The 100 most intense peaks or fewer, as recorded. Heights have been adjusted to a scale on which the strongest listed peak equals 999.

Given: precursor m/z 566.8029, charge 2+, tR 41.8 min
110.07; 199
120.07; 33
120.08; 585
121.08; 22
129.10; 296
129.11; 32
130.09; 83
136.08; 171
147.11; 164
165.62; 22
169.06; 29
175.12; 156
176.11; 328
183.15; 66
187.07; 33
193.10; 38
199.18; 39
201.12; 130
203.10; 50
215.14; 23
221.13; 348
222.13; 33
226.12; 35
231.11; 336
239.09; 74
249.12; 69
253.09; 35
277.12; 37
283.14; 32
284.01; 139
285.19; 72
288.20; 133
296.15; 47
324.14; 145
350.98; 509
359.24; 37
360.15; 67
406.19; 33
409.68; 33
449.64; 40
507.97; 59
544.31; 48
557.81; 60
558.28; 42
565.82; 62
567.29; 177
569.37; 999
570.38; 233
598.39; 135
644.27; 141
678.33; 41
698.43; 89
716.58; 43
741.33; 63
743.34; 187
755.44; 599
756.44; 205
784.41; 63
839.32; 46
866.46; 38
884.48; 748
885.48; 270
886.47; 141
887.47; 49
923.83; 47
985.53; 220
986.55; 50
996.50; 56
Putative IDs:
- FTEGEPLALR, 99%
Mods: none | Chemical formula: C51H81N13O16 | Error: -1.0 ppm | Share of listed intensity explained: 54% | Cleavages seen: 7 of 9 | Protein match: High affinity immunoglobulin gamma Fc receptor I (FCGR1A, P12314) | Location: 114-123 | Protein's organism: Homo sapiens | Stretches of unproven order: G4-E5, P6-L7
Fragment annotation:
120.08  F immonium
121.08  F immonium iso1
169.06  internal EG-H2O
175.12  y1
187.07  internal EG
221.13  a2
231.11  b2-H2O
249.12  b2
285.19  y5++
288.20  y2
359.24  y3
360.15  b3-H2O
558.28  precursor-NH3++
569.37  y5
570.38  y5 iso1
755.44  y7
756.44  y7 iso1
884.48  y8
885.48  y8 iso1
985.53  y9

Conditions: This one is from Homo sapiens. The fragments were produced by HCD.